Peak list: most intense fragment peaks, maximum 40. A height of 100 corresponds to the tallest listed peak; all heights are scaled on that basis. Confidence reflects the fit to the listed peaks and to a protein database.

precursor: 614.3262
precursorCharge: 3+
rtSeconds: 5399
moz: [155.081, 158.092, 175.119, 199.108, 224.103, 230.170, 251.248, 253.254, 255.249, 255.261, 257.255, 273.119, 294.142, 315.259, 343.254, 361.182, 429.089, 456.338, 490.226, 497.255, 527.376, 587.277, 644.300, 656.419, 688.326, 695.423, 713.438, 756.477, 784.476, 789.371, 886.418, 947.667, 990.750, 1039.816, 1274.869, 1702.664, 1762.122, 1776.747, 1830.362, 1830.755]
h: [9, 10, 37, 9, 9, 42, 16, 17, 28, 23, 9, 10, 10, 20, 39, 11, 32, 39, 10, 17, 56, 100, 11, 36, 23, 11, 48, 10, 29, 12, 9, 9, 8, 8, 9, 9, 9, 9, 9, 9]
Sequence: [+229.1629]-IIAEGANGPTTPEADR
Posterior probability: 99%
Other possibilities: none in contention
Molecular formula: C75[13C]4H130N21[15N]O28 | Mass error: +2.1 ppm | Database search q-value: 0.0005 | Observed mass: 1839.957 Da | Order taken from the database: N7-G8, A14-D15
Interpreted peaks:
ion	m/z
int. GP	155.081
y1-NH3	158.092
y1	175.119
int. PT	199.108
whole tag	230.170
y2-NH3	273.119
y5++	294.142
a1	315.259
b1	343.254
y3	361.182
b2	456.338
y4	490.226
b3	527.376
y5	587.277
b4	656.419
y6	688.326
b5-H2O	695.423
b5	713.438
a6	756.477
b6	784.476
y7	789.371
y8	886.418

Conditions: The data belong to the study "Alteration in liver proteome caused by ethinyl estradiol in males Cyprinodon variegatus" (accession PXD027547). Sampled organism(s): Cyprinodon variegatus. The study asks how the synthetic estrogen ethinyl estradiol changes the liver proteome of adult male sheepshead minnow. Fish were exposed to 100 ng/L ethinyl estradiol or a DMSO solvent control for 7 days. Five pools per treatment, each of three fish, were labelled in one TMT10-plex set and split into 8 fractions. Protease used: trypsin. Source instrument: LTQ Orbitrap Elite.